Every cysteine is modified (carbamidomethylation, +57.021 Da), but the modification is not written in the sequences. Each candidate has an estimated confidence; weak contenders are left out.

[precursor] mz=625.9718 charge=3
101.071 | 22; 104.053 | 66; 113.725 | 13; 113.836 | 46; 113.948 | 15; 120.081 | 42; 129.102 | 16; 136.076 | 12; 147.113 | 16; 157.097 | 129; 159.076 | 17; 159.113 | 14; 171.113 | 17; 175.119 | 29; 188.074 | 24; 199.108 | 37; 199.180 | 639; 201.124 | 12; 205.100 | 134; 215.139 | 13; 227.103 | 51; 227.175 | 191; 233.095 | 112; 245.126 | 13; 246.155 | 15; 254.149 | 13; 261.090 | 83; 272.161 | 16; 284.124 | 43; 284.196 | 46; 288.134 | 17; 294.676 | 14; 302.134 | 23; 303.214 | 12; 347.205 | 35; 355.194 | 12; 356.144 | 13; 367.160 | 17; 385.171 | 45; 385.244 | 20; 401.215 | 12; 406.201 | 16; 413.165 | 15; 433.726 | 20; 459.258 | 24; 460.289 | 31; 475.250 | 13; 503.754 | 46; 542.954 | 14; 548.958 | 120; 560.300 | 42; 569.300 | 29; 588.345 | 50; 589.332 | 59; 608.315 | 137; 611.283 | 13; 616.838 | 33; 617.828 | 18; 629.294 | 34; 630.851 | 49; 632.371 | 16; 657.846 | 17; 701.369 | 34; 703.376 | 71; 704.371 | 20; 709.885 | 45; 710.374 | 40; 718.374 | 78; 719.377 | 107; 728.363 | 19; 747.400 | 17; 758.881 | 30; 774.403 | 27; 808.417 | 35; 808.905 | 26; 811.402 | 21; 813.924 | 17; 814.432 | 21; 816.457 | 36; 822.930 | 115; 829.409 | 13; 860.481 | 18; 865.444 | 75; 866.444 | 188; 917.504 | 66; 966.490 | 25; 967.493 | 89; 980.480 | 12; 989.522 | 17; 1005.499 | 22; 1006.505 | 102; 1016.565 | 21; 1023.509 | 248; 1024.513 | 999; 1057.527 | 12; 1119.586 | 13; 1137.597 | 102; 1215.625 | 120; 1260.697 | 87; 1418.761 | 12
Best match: MEVDSVPEELDEISRK, fairly confident, 90%
Elemental formula: C78H130N20O31S | Calculated mass: 1874.8932 Da | Intensity explained: 13% | Backbone bonds with an ion: 11 of 15 | Precursor neutral mass: 1874.894 Da
Matched peaks:
147.113 y1
303.214 y2
632.371 y5
747.400 y6
860.481 y7
989.522 y8
1215.625 y10
608.315 y10^2
657.846 y11^2
701.369 y12^2
758.881 y13^2
808.417 y14^2
261.090 b2
129.102 y1-H2O
233.095 a2
104.053 imm. M
Likely also present: IIGTFEEITAR (2+), giving y1 175.119, b2 227.175, y2 246.155, b3 284.196, y3 347.205, b4 385.244, y4 460.289, y5 589.332, y6 718.374, y7 865.444, y8 966.490, y9 1023.509

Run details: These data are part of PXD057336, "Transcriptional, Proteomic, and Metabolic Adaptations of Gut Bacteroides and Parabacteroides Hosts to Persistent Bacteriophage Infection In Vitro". For digestion, trypsin was used. Measured on Orbitrap Exploris 480 (HCD).